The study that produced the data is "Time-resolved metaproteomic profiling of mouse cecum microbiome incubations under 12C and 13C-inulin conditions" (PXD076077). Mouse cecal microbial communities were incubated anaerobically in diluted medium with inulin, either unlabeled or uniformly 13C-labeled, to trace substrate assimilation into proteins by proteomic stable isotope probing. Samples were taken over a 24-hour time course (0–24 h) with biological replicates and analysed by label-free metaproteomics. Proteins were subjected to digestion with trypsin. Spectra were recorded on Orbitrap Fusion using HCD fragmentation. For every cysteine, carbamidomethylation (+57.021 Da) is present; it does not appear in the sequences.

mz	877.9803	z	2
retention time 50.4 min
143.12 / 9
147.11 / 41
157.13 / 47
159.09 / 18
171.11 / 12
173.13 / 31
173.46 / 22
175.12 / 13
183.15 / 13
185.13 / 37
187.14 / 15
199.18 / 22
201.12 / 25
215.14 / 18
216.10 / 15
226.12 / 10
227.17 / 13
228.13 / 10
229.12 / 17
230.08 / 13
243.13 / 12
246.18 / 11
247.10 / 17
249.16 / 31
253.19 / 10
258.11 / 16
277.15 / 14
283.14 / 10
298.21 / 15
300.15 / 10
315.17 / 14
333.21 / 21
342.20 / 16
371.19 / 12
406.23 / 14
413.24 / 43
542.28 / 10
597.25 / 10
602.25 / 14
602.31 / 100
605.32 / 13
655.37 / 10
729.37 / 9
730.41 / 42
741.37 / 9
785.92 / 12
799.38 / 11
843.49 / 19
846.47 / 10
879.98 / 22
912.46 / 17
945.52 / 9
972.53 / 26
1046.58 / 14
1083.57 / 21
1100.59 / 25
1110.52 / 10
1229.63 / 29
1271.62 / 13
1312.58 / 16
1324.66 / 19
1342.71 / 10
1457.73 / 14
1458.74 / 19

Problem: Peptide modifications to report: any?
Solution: No, none to report.

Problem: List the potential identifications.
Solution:
* ALIDLEQEIKPGDSVK - 99%

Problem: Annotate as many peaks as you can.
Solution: y1 147.11; y2 246.18; y3 333.21; y6 602.31; y7 730.41; y8 843.49; y9 972.53; y10 1100.59; y11 1229.63; y12 1342.71; y13 1457.73; y13 2+ 729.37; y14 2+ 785.92; b2 185.13; b3 298.21; b4 413.24; b6 655.37; b8 912.46; y10-NH3 1083.57; y10-NH3 2+ 542.28; a2 157.13; internal LI-CO 199.18; internal ID-CO 201.12; internal LE-CO 215.14; internal LI 227.17; internal ID 229.12; internal LE 243.13; internal EQ 258.11; internal LID 342.20; internal LEQ 371.19; y13 13C 1458.74